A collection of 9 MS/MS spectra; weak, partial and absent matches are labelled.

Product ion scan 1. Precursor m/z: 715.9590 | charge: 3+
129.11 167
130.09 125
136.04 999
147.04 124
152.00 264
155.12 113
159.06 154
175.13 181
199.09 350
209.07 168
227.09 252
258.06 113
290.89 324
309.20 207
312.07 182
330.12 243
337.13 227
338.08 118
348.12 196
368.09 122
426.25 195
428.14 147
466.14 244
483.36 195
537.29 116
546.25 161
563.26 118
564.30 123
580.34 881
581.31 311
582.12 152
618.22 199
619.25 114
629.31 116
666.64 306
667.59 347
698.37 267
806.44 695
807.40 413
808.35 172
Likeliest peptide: no confident match
Precursor neutral mass: 2144.855 Da

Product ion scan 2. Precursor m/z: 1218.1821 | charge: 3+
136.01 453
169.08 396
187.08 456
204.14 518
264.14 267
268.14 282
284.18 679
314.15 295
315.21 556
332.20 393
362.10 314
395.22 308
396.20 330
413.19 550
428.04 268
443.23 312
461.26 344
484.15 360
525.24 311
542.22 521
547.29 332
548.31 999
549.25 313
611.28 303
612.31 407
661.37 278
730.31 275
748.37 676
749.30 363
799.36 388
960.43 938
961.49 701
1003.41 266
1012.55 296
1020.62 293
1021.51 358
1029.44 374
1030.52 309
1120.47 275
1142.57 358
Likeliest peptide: not identified
Precursor neutral mass: 3651.524 Da

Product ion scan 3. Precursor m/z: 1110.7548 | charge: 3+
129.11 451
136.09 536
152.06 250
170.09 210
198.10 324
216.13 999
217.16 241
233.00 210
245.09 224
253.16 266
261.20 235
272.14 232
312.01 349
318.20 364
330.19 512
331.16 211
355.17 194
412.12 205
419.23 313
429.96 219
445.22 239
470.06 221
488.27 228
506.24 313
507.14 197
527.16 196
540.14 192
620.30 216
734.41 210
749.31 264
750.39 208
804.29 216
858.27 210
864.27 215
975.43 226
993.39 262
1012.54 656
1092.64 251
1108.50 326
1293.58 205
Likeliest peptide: no reliable match
Precursor neutral mass: 3329.243 Da

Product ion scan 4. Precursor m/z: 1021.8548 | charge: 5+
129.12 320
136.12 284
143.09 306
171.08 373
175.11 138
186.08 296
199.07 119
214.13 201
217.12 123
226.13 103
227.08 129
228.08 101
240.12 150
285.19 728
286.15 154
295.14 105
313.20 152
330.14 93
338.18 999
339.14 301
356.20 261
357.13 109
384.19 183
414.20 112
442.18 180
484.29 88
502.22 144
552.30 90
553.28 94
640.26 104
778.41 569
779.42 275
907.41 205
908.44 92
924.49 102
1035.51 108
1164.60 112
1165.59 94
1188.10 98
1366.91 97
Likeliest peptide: no reliable match
Precursor neutral mass: 5104.238 Da

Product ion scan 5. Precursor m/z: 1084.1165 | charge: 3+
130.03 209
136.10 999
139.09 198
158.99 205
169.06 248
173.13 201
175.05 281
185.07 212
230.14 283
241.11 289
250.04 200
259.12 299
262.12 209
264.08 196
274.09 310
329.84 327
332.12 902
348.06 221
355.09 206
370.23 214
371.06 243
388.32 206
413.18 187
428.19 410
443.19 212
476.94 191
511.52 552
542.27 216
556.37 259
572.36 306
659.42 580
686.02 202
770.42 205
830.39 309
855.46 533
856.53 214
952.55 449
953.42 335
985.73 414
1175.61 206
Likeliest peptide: unassigned
Precursor neutral mass: 3249.328 Da

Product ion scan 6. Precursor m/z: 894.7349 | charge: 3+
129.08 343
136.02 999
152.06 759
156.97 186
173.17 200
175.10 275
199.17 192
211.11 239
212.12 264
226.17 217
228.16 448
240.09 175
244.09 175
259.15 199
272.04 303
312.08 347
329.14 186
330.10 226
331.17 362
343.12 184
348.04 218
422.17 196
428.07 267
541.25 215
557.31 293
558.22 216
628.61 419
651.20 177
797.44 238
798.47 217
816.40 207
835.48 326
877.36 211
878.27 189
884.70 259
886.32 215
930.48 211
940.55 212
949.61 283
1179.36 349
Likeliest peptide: no peptide assigned
Precursor neutral mass: 2681.183 Da

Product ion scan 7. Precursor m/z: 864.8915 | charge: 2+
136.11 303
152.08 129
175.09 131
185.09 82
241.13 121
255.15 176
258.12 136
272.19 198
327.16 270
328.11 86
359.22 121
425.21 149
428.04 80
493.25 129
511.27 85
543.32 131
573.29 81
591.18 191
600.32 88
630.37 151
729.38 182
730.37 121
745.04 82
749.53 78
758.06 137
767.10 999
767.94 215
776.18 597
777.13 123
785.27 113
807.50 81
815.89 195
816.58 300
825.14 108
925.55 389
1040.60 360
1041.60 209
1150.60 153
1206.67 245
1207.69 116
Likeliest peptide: TRS[+79.9663]PS[+79.9663]PTLGESLAPR
Estimated probability: 0.98
Mass error: +2.3 ppm; Intensity explained: 40%; Taxon: Mus musculus; Precursor neutral mass: 1727.768 Da
Fragment matches:
175.09: y1 +R
272.19: y2 +P
543.32: y5 +SLA
729.38: y7 +GE
1040.60: y10 +PTL
258.12: b2 +TR
425.21: b3 +S[+79.9663]
255.15: y2-NH3
925.55: y9-H2O
1206.67: y12-H3PO4
241.13: b2-NH3
327.16: b3-H3PO4
591.18: b5-H3PO4
815.89: p-H3PO4²⁺
1041.60: y10 M+1

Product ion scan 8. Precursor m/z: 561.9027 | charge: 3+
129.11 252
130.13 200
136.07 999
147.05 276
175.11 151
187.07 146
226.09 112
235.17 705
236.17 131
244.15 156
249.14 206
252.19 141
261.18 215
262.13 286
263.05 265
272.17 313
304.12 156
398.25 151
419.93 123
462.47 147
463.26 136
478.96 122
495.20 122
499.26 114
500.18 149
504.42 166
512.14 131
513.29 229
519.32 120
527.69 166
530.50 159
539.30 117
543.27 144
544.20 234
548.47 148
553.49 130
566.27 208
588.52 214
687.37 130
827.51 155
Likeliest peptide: VYISS[+79.9663]PHSS[+79.9663]PAHNK
Estimated probability: 0.60
Also possible: VYISS[+79.9663]PHS[+79.9663]SPAHNK (0.15); VYIS[+79.9663]SPHSS[+79.9663]PAHNK (0.15); VYISSPHS[+79.9663]S[+79.9663]PAHNK (0.05)
Taxon: Mus musculus; Precursor neutral mass: 1682.686 Da
Fragment matches, taking the likeliest candidate:
147.05: y1 +K
261.18: y2 +N
398.25: y3 +H
566.27: y5 +PA
527.69: y9²⁺
129.11: y1-H2O
244.15: y2-NH3
235.17: a2
478.96: y9-H3PO4²⁺ or y8²⁺
136.07: Imm-Y

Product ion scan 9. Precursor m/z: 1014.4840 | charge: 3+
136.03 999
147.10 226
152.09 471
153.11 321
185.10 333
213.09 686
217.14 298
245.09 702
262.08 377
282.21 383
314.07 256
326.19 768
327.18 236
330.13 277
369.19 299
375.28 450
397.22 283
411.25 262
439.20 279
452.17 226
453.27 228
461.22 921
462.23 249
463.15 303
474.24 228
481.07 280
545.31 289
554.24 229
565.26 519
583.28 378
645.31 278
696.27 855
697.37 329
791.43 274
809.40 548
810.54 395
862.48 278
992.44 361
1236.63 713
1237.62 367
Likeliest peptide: no reliable match
Precursor neutral mass: 3040.430 Da

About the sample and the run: The biological material was derived from Mus musculus. Spectra were acquired on Orbitrap Fusion Lumos. The fragment scans are low resolution (about ±0.5 m/z).